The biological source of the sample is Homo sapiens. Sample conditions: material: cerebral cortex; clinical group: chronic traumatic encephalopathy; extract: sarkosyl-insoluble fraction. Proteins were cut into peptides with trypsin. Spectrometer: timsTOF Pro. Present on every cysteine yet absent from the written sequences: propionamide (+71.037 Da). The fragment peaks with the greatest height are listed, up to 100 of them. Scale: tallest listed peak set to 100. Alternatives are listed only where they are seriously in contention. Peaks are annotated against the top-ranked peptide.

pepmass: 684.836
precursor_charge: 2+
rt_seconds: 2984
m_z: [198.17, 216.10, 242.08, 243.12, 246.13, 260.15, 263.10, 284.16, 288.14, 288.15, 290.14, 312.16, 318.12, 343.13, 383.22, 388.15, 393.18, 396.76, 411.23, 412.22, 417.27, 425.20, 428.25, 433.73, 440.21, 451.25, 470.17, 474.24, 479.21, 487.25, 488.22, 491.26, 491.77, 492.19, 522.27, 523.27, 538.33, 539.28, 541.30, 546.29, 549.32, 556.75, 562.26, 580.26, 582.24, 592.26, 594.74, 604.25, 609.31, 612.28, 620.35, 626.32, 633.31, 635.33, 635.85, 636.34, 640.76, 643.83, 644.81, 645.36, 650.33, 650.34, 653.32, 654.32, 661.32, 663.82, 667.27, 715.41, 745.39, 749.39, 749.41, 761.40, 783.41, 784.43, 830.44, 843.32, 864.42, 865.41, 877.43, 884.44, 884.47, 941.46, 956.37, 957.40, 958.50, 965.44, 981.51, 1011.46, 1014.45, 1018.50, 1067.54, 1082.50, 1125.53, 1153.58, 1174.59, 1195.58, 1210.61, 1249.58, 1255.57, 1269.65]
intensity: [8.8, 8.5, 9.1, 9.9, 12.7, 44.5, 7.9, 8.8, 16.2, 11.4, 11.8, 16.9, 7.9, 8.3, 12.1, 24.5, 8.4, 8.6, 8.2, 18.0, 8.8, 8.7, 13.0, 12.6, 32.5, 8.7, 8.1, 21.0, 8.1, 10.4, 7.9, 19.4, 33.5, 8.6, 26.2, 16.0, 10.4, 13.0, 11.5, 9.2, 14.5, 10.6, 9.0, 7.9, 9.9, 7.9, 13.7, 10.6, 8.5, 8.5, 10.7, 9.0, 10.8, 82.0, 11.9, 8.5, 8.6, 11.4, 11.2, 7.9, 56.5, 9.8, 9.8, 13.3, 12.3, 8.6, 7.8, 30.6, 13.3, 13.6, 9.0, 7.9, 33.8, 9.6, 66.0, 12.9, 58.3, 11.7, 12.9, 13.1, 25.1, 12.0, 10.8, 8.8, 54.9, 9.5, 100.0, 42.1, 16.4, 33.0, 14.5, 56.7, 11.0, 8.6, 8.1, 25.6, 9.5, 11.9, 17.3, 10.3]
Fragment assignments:
- y4, 549.32
- y5 +A, 620.35
- y6 +Y, 783.41
- y7 +T, 884.47
- y8 +P, 981.51
- y8++, 491.26
- y10 +GD, 1153.58
- y11 +G, 1210.61
- b3 +ASG, 216.10
- b5 +GD, 388.15
- y7-H2O++, 433.73
Shortlist:
* ASGGDPTYAFNIR, 99%
Modified residues: none; Formula: C60H89N17O20; Monoisotopic mass: 1367.6470 Da; Bond coverage: 7 of 12; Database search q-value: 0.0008; From protein: Probable E3 ubiquitin-protein ligase HECTD4 (HECTD4, Q9Y4D8); Location: 3626-3638